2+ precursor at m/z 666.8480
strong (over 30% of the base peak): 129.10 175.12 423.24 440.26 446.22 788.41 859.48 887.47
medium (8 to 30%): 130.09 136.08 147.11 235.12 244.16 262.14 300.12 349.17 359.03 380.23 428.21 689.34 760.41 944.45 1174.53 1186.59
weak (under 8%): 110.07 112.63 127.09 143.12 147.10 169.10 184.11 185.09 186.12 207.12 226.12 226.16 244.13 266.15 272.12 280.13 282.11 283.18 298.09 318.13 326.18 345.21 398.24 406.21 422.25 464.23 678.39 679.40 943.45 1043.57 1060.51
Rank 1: (+57.02)-SYRPGAVVPSDK
Estimated probability: 55%
Alternatives: nothing close
Fragment matches: y1-18 at 129.10, y1-17 at 130.09, Imm-Y at 136.08, y1 at 147.11, internal-PGA at 226.12, y2-18 at 244.13, y2 at 262.14, a2 at 280.13, internal-PSD-18 at 282.11, internal-PSD at 300.12, y3 at 349.17, y4-18 at 428.21, y4 at 446.22, b3 at 464.23, b6 at 689.34, a7 at 760.41, b7 at 788.41, a8 at 859.48, b8 at 887.47, b11 at 1186.59

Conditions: Sample: Homo sapiens. Peptides were generated by digestion with trypsin. Measured on Q Exactive HF.